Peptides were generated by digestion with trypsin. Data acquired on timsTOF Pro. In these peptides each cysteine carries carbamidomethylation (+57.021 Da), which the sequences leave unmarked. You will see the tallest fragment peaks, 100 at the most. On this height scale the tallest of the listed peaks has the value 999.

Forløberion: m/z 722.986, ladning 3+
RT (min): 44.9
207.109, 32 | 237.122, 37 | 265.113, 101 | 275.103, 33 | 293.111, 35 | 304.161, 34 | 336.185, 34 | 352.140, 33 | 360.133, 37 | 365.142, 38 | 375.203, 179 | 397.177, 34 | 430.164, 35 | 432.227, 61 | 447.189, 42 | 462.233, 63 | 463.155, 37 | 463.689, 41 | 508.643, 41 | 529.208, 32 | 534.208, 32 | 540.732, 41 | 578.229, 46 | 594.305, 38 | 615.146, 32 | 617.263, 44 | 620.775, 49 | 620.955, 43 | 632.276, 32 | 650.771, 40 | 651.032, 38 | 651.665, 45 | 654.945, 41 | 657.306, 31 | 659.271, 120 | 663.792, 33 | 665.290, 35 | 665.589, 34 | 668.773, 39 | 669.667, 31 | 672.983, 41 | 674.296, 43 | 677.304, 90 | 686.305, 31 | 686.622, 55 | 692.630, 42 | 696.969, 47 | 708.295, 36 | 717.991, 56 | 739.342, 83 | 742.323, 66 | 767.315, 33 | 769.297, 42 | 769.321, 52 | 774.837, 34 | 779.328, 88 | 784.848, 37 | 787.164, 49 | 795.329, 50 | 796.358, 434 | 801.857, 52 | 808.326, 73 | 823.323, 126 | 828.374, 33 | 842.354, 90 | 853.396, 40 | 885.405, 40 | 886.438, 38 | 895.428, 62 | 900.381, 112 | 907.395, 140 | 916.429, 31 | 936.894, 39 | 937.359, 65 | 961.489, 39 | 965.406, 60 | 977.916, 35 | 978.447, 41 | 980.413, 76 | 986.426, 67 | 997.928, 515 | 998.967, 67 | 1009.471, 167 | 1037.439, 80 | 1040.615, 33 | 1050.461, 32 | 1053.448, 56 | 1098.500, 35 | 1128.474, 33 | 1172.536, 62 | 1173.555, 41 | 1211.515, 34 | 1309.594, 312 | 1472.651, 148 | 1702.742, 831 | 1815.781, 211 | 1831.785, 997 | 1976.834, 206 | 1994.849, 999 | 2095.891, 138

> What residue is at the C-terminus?
Lysine (K)

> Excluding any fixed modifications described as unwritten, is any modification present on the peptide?
No modifications to list.

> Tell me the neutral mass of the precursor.
From (m/z − 1.00728) × 3 we get 2165.936 Da.

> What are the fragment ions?
375.203 y3 +PMK; 462.233 y4 +S; 739.342 y6 +YN; 796.358 y7 +G; 895.428 y8 +V; 1009.471 y9 +N; 1172.536 y10 +Y; 1309.594 y11 +H; 1472.651 y12 +Y; 1702.742 y14 +TE; 1831.785 y15 +E; 1994.849 y16 +Y; 997.928 y16^2; 2095.891 y17 +T; 779.328 y7-NH3; 907.395 y15-H2O^2; 1976.834 y16-H2O; 447.189 b4-H2O; 936.894 b16-NH3^2; 275.103 YE-H2O internal; 293.111 YE internal; 365.142 YNS internal; 578.229 YHYN internal

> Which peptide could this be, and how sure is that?
ATYETEYHYNVGYNSPMK (99%)

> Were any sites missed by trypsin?
Zero.